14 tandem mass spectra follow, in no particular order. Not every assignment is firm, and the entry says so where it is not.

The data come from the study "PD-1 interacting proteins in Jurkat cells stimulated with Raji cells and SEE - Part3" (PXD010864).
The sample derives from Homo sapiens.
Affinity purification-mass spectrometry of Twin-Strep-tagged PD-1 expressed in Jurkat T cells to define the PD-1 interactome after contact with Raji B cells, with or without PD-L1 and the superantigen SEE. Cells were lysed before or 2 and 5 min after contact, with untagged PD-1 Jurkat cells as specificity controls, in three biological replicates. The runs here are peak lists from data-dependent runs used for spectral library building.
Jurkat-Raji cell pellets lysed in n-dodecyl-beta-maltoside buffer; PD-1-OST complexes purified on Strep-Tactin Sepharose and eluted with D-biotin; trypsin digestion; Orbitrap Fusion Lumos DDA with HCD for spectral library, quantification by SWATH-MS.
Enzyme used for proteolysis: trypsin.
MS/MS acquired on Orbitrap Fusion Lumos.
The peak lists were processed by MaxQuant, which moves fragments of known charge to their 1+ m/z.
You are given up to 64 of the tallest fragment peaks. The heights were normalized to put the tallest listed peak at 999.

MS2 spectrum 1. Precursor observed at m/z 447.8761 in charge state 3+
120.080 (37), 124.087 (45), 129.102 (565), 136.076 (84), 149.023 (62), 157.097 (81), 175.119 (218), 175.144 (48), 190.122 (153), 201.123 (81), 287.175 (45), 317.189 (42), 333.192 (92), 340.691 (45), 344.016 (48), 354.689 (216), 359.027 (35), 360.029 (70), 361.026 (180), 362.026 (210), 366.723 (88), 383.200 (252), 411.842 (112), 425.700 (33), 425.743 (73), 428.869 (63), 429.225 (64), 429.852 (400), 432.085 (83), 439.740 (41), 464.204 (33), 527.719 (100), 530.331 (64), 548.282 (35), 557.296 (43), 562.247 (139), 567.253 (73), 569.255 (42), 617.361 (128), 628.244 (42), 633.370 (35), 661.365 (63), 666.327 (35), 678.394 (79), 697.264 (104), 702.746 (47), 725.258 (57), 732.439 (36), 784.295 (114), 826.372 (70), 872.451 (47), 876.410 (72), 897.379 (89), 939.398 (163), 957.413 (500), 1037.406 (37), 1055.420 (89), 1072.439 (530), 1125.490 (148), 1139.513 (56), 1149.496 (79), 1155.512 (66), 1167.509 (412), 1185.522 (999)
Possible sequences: none found

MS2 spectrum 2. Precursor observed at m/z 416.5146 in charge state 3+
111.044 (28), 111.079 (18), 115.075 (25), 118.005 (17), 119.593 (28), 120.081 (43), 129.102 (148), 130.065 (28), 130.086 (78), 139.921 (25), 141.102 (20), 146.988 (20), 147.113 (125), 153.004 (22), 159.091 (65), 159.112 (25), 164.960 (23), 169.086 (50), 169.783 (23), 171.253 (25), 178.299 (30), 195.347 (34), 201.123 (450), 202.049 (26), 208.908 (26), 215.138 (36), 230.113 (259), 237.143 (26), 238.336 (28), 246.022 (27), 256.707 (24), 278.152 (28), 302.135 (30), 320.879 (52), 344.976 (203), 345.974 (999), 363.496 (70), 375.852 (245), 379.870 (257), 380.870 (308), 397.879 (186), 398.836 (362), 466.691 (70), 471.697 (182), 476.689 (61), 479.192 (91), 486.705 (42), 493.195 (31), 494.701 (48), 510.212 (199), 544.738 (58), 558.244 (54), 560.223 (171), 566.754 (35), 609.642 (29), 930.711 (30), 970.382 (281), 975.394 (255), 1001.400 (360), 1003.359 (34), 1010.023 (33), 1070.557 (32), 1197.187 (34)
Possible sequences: none found

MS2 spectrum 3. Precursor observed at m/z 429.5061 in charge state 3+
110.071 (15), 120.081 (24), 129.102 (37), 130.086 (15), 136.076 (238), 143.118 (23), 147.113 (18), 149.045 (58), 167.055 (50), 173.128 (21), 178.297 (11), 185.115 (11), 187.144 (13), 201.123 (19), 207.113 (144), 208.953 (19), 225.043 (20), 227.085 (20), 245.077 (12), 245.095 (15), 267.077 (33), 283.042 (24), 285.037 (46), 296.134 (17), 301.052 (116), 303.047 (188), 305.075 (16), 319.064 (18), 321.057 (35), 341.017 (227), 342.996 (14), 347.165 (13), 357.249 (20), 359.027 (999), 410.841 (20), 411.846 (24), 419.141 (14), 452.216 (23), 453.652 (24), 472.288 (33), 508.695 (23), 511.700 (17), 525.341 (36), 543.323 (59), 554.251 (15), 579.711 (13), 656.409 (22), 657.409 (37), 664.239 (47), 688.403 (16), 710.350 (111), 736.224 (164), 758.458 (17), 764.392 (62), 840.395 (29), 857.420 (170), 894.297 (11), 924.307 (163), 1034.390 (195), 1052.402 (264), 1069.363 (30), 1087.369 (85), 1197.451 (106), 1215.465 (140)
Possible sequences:
* AYGGAYDVMSSK with a calcium ion in place of two protons (+37.947 Da); the site is not settled - tentative
Matched peaks:
y10	1052.402
imm. Y	136.076
y10-H2O	1034.390
b7	736.224
a2	207.113
y11	1215.465
y11-H2O	1197.451
y1-H2O	129.102
y4	452.216
y1	147.113
y1-NH3	130.086

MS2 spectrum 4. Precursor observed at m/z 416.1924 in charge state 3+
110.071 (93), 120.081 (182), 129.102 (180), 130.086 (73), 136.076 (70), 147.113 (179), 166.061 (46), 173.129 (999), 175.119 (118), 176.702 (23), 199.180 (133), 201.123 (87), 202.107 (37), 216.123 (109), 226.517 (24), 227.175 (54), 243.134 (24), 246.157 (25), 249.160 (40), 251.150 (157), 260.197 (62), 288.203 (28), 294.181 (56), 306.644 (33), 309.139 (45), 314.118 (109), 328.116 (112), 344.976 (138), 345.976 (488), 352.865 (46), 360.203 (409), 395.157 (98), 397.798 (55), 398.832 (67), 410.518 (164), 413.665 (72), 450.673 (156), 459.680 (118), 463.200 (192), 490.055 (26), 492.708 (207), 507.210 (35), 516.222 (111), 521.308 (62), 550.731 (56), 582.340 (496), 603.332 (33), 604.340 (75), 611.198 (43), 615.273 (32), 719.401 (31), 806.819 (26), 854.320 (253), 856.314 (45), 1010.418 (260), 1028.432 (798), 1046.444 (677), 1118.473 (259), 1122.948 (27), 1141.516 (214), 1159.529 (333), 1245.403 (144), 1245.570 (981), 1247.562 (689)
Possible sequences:
* SLEGTEAQVFK with a calcium ion in place of two protons (+37.947 Da) (unlocalised) - fairly confident
Matched peaks:
a2	173.129
y9-H2O	1028.432
y9	1046.444
y10	1159.529
b8	854.320
y10-H2O	1141.516
imm. F	120.081
y1-H2O	129.102
y1	147.113
parent-NH3³⁺	410.518
b2	201.123
y1-NH3	130.086
y4	521.308
y2	294.181

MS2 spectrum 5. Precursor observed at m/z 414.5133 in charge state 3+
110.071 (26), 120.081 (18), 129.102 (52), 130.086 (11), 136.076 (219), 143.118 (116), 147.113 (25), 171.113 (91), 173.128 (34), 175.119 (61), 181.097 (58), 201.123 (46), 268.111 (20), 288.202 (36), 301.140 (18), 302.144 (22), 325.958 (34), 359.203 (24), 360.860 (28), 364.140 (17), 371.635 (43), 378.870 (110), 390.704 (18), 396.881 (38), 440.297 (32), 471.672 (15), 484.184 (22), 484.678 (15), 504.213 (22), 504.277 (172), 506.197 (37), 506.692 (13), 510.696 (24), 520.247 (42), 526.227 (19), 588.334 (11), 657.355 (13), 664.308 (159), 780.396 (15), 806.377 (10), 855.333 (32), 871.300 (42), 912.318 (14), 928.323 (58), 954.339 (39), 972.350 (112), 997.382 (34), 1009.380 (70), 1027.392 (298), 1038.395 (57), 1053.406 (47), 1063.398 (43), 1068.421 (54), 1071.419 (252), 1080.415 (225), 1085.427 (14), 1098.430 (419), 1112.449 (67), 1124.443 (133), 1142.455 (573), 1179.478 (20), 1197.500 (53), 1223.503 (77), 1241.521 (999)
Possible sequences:
* VAVTEGC(+57.02)QPSR, carrying a calcium ion in place of two protons (+37.947 Da) at an undetermined site - fairly confident
Matched peaks:
parent	1241.521
y10	1142.455
y9	1071.419
y10-H2O	1124.443
a2	143.118
y8	972.350
b2	171.113
y1	175.119
y9-H2O	1053.406
y7	871.300
y8-H2O	954.339
y3	359.203

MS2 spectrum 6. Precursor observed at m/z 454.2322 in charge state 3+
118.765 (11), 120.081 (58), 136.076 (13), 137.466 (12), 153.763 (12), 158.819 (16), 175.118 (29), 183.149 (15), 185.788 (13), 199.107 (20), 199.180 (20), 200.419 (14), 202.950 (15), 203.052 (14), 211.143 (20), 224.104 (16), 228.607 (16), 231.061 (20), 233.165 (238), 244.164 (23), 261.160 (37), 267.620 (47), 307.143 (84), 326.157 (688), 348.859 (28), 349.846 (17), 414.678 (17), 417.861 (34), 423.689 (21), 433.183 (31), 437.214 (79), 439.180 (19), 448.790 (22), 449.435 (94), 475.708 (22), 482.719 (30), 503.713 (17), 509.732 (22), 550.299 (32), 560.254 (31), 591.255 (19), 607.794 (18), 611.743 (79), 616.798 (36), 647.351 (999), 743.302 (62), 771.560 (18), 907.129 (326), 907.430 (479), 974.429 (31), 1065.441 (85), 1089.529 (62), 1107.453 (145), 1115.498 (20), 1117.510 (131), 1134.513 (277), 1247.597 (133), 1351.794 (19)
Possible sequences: unassigned

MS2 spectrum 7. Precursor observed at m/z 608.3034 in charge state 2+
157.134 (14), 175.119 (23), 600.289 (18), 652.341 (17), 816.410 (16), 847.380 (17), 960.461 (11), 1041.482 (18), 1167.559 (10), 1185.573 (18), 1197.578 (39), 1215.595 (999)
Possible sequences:
* ALELDSNLYR with a sodium ion in place of a proton (+21.982 Da) (unlocalised) - doubtful
Matched peaks:
parent	1215.595
y1	175.119
b9	1041.482
y5	652.341
a2	157.134

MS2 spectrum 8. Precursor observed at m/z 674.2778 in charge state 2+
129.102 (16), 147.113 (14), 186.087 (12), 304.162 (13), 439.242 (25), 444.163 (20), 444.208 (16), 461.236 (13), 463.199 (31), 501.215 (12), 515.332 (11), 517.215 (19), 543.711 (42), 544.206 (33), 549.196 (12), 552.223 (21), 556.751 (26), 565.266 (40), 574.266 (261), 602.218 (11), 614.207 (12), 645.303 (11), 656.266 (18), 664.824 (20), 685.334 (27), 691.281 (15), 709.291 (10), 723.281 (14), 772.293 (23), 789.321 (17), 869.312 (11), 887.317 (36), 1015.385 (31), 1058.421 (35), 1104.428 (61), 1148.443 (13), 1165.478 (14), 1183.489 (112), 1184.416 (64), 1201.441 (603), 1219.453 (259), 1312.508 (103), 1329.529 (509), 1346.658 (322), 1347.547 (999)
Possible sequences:
* NAEQYKDQADK and a calcium ion in place of two protons (+37.947 Da), position not fixed by the fragments - fairly confident
Matched peaks:
parent	1347.547
b10	1201.441
b10-NH3	1184.416
b9²⁺	543.711
b7	887.317
b8	1015.385
b6	772.293
b7²⁺	444.163
y4-NH3	444.208
y1-H2O	129.102
y1	147.113
y4	461.236
b2	186.087
b7-H2O	869.312

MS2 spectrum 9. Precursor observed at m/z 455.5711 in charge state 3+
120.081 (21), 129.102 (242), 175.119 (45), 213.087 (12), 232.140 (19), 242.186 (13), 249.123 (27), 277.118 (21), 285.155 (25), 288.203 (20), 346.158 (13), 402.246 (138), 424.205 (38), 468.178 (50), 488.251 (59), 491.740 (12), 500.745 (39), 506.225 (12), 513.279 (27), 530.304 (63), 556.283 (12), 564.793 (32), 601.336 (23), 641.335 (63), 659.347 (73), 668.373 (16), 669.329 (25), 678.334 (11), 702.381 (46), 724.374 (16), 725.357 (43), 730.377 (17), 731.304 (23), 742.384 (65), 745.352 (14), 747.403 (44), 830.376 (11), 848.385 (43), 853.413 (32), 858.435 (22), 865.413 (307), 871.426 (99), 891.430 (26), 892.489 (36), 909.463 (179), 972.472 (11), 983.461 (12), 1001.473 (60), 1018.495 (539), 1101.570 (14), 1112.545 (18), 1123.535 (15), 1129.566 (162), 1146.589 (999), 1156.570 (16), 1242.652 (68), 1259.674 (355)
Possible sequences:
* IKFEM(+57.02)EQNLR - doubtful
Matched peaks:
y3	402.246
y5	659.347
y5-H2O	641.335
y4	530.304
y1	175.119
y6²⁺	424.205
y4-NH3	513.279
imm. F	120.081
y2	288.203
b2	242.186
y6-NH3	830.376

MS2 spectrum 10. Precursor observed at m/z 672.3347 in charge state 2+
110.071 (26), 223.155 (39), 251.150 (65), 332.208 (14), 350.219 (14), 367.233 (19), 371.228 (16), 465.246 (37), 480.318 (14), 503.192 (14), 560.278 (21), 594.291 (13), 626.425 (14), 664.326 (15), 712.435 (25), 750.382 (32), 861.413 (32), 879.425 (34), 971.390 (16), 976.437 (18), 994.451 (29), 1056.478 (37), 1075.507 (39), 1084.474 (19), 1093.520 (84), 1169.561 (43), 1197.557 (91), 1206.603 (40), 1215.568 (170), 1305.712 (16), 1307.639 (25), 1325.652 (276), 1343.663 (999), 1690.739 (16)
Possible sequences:
* HLVDEPQNLIK with a calcium ion in place of two protons (+37.947 Da) (unlocalised) - fairly confident
Matched peaks:
parent	1343.663
b10	1197.557
y9	1093.520
b2	251.150
a10	1169.561
y10	1206.603
y9-H2O	1075.507
a2	223.155
b4	465.246
a9	1056.478
y7	879.425
y7-H2O	861.413
y8	994.451
imm. H	110.071
y6	712.435
b9	1084.474
y8-H2O	976.437
b8	971.390
b3	350.219
b3-H2O	332.208

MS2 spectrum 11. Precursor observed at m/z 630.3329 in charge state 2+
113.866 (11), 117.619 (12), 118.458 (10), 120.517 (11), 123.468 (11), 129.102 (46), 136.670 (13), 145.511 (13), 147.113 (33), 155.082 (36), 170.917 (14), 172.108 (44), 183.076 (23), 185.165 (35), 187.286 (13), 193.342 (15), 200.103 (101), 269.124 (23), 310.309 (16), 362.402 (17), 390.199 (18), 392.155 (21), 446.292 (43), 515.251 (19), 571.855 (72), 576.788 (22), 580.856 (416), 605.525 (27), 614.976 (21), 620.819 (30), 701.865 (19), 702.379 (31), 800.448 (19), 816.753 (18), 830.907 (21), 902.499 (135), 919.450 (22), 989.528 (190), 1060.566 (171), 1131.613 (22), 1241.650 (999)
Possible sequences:
* QAASSLQQAS(+27.99)LK - leaning
Matched peaks:
y9	989.528
y10	1060.566
y8	902.499
b2	200.103
y1-H2O	129.102
a2	172.108
y1	147.113
y6	702.379
b2-NH3	183.076
y11	1131.613

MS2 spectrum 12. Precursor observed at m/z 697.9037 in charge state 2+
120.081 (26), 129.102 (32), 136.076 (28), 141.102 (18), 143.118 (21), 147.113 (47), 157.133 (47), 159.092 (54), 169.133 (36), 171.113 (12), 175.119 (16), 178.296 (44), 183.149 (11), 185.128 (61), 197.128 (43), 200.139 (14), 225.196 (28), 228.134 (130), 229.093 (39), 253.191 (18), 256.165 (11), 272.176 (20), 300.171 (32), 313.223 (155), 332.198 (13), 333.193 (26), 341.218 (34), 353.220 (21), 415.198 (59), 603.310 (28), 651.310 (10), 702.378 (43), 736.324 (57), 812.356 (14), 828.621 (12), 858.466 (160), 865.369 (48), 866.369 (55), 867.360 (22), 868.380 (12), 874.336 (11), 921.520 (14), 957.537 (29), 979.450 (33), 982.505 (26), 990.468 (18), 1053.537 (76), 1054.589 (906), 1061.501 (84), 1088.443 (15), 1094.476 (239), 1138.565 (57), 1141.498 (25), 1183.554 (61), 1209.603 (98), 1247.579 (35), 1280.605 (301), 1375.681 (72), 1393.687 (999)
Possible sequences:
* LGGIPVGVVAVET(+27.99)R - fairly confident
Mods: formylation on T13 | Formula: C62H107N17O19
Matched peaks:
y10	1054.589
y8	858.466
a4	313.223
b3	228.134
y3-H2O	415.198
y6	702.378
b4	341.218
y9	957.537
y5	603.310
a2	143.118
internal-PVGV	353.220
y1	175.119
a3	200.139
b2	171.113
internal-VGV	256.165

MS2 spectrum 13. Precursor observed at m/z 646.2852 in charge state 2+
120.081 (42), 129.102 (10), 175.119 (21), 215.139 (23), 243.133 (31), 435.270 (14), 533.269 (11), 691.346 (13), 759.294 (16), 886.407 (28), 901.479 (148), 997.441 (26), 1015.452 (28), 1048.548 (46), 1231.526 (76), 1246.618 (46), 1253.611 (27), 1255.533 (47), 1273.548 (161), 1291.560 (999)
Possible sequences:
* FEELNADLFR with a calcium ion in place of two protons (+37.947 Da); the site is not settled - tentative
Matched peaks:
parent	1291.560
imm. F	120.081
y8	1015.452
y7	886.407
y8-H2O	997.441
y1	175.119
y3	435.270

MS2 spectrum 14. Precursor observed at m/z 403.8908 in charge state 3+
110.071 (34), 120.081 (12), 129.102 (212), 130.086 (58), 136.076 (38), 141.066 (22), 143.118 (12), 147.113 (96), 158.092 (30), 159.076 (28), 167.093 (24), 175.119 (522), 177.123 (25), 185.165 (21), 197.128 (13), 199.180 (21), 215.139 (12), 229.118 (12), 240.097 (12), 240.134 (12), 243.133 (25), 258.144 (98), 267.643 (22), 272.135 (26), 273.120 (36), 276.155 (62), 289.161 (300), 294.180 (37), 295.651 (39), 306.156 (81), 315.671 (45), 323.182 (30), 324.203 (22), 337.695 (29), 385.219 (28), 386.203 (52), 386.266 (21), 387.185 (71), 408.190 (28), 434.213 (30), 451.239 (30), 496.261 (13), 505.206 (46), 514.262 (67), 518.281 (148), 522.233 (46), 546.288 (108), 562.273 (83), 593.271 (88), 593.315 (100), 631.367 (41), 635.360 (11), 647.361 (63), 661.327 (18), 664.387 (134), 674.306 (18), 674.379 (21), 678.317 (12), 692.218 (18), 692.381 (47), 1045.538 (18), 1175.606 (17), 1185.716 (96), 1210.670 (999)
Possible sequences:
* KH(+57.02)QQLLEEK - tentative
* (+57.02)-KHQQLLEEK - doubtful
* K(+57.02)HQQLLEEK - doubtful
Matched peaks (first sequence):
y1-H2O	129.102
y4	518.281
a5	664.387
y2-H2O	258.144
y1	147.113
b4-NH3	562.273
b2-NH3	306.156
y3-H2O	387.185
y2	276.155
y1-NH3	130.086
b5	692.381
y5	631.367
imm. H	110.071
b3-NH3	434.213
b3	451.239
b2	323.182
b5-H2O	674.379
b8-H2O	1045.538